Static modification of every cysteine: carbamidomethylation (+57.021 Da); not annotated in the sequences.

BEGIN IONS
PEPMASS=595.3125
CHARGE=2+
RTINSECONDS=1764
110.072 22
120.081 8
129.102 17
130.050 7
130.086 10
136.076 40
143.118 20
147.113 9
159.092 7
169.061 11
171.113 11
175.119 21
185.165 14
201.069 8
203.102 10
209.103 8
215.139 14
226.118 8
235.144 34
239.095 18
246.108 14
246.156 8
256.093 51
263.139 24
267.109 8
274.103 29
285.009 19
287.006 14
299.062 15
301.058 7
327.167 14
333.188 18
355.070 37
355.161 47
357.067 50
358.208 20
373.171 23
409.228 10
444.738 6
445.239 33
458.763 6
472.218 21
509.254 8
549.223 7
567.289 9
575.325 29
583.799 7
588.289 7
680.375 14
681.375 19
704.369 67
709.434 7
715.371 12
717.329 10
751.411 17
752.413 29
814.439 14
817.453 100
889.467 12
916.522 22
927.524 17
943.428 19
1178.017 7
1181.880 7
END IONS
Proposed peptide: [+42.0106]-SGSVIEK[+114.0429]SAR (99%)
Chemical formula: C48H84N16O19; Mass error: +0.5 ppm; Share of listed intensity explained: 38%; Bond coverage: 8 of 9; Protein match: Drebrins and related actin binding proteins (A0A0F7SI92); Residues: 2-11; Measured neutral mass: 1188.610 Da; Order taken from the database: G2-S3
Annotated peaks: y6 = 817.453, y5 = 704.369, b3-H2O = 256.093, b4-H2O = 355.161, y4 = 575.325, b3 = 274.103, b4 = 373.171, y7 = 916.522, y1 = 175.119, y3 = 333.188, a3 = 246.108, b2-H2O = 169.061, y6^2+ = 409.228, y2 = 246.156, b1 = 130.050, y7^2+ = 458.763

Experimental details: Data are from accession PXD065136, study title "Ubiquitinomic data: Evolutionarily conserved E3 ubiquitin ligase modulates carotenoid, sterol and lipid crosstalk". Taxonomy: Phaffia rhodozyma. Sample details: strain: CBS 6938; material: cells; time: 12 h culture; extract: K-ε-GG ubiquitin remnant peptide enrichment. The protease used was trypsin. Setup: Q Exactive HF-X, HCD.